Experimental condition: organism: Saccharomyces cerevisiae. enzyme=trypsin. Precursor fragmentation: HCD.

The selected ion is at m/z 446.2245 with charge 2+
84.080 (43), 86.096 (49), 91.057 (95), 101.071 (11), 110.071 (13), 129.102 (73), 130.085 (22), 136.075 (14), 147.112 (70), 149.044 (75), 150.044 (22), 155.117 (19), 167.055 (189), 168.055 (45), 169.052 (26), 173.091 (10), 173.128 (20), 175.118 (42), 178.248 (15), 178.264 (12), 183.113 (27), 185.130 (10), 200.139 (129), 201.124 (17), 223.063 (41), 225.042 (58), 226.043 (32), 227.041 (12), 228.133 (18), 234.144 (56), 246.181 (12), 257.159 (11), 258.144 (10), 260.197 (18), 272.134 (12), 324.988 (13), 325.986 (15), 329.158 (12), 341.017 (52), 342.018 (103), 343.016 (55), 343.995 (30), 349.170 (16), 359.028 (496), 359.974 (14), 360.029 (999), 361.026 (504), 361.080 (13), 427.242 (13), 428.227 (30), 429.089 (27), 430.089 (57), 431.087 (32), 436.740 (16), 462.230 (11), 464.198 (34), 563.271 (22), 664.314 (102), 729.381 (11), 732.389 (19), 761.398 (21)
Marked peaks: y1 +K (147.11) | y2 +S (234.14) | y3 +D (349.17) | y4 +D (464.20) | y5 +V (563.27) | y6 +T (664.31) | b2 +NI (228.13) | y1-H2O (129.10) | y1-NH3 (130.09) | a2 (200.14) | imm(K-NH3) (84.08) | imm(L/I) (86.10)
Leading candidate: NITVDDSK
How sure: probable, 90%
Formula: C36H62N10O16; Theoretical neutral mass: 890.4345 Da; Error: -0.1 ppm; Explained intensity: 16%; Bond coverage: 6 of 7; Order not fixed by the main ion series: N1-I2